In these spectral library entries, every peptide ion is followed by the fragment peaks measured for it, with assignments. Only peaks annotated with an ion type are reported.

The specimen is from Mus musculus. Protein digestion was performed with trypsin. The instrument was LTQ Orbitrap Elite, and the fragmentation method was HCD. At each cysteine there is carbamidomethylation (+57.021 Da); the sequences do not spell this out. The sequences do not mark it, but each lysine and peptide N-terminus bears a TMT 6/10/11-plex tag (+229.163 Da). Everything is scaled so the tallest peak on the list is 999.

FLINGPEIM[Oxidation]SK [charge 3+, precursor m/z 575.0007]
199.108 124 internal PE-CO
227.103 238 internal PE
230.170 648 cleaved tag
349.244 109 a1+
376.277 483 y1+
377.238 459 b1+
445.298 95 y2-H2O+
462.327 135 a2+
463.308 874 y2+
490.323 999 b2+
546.345 819 y3-CH4SO+
603.407 634 b3+
610.343 305 y3+
659.430 262 y4-CH4SO+
717.450 380 b4+
756.461 117 b5-H2O+
757.447 201 b5-NH3+
774.473 552 b5+
972.572 149 a7+
983.541 115 b7-NH3+
1000.566 233 b7+
Probability correct: 99%

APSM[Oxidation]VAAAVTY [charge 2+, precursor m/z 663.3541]
136.076 134 imm(Y)
182.081 83 y1+
230.170 999 cleaved tag
273.212 107 a1+
283.130 92 y2+
301.207 135 b1+
467.284 101 b3-H2O+
568.331 73 b4-CH4SO+
632.329 539 b4+
731.396 131 b5+
738.435 73 b6-CH4SO+
802.432 95 b6+
873.468 85 b7+
880.508 85 b8-CH4SO+
944.506 73 b8+
Probability correct: 98%

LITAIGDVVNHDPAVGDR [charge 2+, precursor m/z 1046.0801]
110.072 38 imm(H)
141.102 33 internal PA-CO
158.093 31 y1-NH3+
169.097 99 internal PA
175.119 221 y1+
230.170 431 cleaved tag
253.094 49 internal HD
268.166 59 internal PAV
272.124 24 internal GDV
315.259 222 a1+
330.140 52 y3-NH3+
343.254 348 b1+
347.167 27 y3+
367.136 48 internal NHD
428.343 50 a2+
429.209 30 y4-NH3+
440.214 58 internal PAVGD
456.339 196 b2+
466.208 21 internal VNHD
539.373 38 b3-H2O+
557.386 185 b3+
596.316 39 y6-H2O+
597.300 70 y6-NH3+
600.427 38 a4+
610.416 40 b4-H2O+
614.326 999 y6+
628.424 168 b4+
741.509 73 b5+
913.556 183 b7+
1012.624 52 b8+
1178.592 36 y11+
Probability correct: 90%